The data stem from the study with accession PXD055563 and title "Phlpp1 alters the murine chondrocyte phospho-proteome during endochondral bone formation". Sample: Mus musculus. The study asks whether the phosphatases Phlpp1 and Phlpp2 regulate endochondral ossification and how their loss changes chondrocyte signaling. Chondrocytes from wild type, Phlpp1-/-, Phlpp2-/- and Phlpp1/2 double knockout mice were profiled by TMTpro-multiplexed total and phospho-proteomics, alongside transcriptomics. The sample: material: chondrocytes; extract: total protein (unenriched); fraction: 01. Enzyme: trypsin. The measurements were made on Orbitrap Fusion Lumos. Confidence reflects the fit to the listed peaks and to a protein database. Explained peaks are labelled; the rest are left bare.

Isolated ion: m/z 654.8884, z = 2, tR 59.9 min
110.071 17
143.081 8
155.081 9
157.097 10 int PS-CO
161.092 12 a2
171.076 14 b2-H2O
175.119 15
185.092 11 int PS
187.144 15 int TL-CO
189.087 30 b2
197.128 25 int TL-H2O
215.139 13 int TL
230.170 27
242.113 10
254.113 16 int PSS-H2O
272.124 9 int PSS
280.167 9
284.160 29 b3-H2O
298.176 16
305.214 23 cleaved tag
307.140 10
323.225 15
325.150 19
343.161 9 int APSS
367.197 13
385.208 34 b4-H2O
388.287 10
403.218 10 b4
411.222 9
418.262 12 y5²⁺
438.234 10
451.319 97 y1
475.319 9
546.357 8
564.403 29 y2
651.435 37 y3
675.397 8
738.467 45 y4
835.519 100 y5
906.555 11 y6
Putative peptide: STLTAPSSLK[TMTpro] (prob. 0.99)
Monoisotopic mass: 1307.7621 Da
Precursor error: +0.1 ppm
Explained intensity: 73%
Backbone bonds with an ion: 7 of 9
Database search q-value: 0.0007
Species: Mus musculus
Measured neutral mass: 1307.762 Da
Order not fixed by the main ion series: S1-T2, L3-T4